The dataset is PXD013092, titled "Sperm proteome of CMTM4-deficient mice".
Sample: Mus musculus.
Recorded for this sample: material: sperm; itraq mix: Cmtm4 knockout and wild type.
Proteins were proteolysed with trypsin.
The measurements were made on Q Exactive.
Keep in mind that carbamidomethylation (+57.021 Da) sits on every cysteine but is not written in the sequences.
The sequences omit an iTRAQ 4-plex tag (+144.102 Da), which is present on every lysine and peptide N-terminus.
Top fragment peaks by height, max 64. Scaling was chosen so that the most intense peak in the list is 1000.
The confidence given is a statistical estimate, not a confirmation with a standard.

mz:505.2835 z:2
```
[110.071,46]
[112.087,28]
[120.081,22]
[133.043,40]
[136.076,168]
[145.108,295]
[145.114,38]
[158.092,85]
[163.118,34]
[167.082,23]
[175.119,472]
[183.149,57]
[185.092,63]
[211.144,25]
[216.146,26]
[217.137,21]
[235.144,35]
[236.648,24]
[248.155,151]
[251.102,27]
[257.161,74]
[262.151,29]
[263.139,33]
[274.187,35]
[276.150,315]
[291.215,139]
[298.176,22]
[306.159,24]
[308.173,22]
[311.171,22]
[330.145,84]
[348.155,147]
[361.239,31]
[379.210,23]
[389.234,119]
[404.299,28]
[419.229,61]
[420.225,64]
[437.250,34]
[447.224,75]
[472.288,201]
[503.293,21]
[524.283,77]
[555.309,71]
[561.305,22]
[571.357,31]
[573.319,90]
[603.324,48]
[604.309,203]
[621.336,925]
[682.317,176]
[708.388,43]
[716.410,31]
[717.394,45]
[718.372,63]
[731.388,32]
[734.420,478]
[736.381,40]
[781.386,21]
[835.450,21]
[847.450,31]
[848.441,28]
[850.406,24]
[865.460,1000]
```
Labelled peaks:
112.087  imm. R-NH3
136.076  imm. Y
145.108  intact tag
158.092  y1-NH3
167.082  internal PS-H2O
175.119  y1
183.149  internal LP-CO
185.092  internal PS
211.144  internal LP
235.144  internal YV-CO
248.155  a1
251.102  internal SY
257.161  y2-NH3
263.139  internal YV
274.187  y2
276.150  b1
298.176  internal LPS
311.171  y5(2+)
330.145  internal PSY-H2O
348.155  internal PSY
361.239  a2
389.234  b2
420.225  y3-NH3
437.250  y3
447.224  internal PSYV
524.283  y4
555.309  b4-H2O
573.319  b4
603.324  y5-H2O
604.309  y5-NH3
621.336  y5
708.388  a5
716.410  y6-H2O
717.394  y6-NH3
718.372  b5-H2O
734.420  y6
736.381  b5
835.450  b6
Proposed peptide: MLPSYVR - 99%
Molecular formula: C43[13C]3H76N11[15N]O11S | Precursor mass error: -2.4 ppm | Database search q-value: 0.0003 | Order not fixed by the main ion series: none